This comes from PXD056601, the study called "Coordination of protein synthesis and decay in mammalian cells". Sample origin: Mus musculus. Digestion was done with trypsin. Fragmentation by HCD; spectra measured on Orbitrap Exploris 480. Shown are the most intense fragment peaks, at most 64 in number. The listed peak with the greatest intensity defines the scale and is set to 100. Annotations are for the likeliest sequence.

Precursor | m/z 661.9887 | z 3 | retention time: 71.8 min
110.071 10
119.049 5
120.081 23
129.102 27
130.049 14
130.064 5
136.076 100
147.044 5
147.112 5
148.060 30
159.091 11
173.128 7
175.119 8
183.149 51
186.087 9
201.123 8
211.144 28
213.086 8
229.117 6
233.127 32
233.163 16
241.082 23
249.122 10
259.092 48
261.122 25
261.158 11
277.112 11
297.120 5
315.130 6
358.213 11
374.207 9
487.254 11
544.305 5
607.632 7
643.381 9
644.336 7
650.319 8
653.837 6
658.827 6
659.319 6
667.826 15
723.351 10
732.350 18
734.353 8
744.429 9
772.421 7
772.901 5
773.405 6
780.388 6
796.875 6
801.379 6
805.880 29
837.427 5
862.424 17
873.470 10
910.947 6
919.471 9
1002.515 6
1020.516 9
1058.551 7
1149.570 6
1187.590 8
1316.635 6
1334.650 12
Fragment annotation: 136.076 Y immonium, 183.149 int PL-CO, 259.092 y2-H2O, 233.127 a2, 148.060 y1, 805.880 y14 2+, 211.144 int PL, 261.122 b2, 120.081 F immonium, 732.350 y13 2+, 862.424 y15 2+, 233.163 int LF-CO, 667.826 y12 2+, 130.049 y1-H2O, 1334.650 y12, 358.213 int PLF, 487.254 int PLFE, 261.158 int LF, 723.351 y13-H2O 2+, 1020.516 y9, 919.471 y8, 374.207 b3, 186.087 int GQ, 734.353 y6, 650.319 b5, 201.123 int TV, 607.632 y16 3+, 173.128 int TV-CO, 910.947 y16 2+, 796.875 y14-H2O 2+, 1149.570 y10, 229.117 int VE, 315.130 int EGQ, 658.827 y12-H2O 2+, 1316.635 y12-H2O, 1002.515 y9-H2O, 659.319 y12-NH3 2+, 297.120 int EGQ-H2O
Best match: YPLFEGQETGKKETVEE (0.99)
PTMs: none | Monoisotopic mass: 1982.9473 Da | Precursor error: -1.5 ppm | Share of listed intensity explained: 74% | Bond coverage: 10 of 16 | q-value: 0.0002 | Protein: Glycine--tRNA ligase (Gars1, Q9CZD3) | Residues: 713-729 | Species: Mus musculus